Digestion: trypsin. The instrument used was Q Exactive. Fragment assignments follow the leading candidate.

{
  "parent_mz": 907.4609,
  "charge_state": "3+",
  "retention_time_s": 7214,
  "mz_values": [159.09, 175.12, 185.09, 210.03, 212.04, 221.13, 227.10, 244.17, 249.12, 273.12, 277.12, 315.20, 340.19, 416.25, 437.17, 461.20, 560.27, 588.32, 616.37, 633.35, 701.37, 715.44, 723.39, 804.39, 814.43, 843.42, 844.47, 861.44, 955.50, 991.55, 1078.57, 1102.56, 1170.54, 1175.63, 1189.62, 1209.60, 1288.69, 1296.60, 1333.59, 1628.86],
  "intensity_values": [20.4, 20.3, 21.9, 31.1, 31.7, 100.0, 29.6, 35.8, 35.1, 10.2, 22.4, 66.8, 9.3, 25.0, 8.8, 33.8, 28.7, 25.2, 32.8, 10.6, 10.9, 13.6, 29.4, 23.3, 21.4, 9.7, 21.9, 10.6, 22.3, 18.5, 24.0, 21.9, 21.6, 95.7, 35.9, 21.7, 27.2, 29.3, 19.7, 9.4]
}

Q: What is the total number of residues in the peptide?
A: Length: 24 residues.

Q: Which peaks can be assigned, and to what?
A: a2 at 221.13 | y11 at 1175.63 | y3 at 315.20 | b2 at 249.12 | int. PSFE at 461.20 | y6 at 616.37 | int. PSFEV at 560.27 | y12 at 1288.69 | y11++ at 588.32 | y4 at 416.25 | y10 at 1078.57 | int. FE at 277.12 | int. PS at 185.09 | y8 at 844.47 | b10 at 1170.54 | b11 at 1333.59 | y9 at 991.55 | y7 at 715.44 | int. FSSD at 437.17

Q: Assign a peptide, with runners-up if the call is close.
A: {"TFSSDFEVKEYVLPSFEVSLTPAK": "99%"}

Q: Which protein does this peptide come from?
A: Complement C3 (LOC106595495, A0A1S3QRL5), residues 232 to 255 (other genes whose proteins hold it: 2).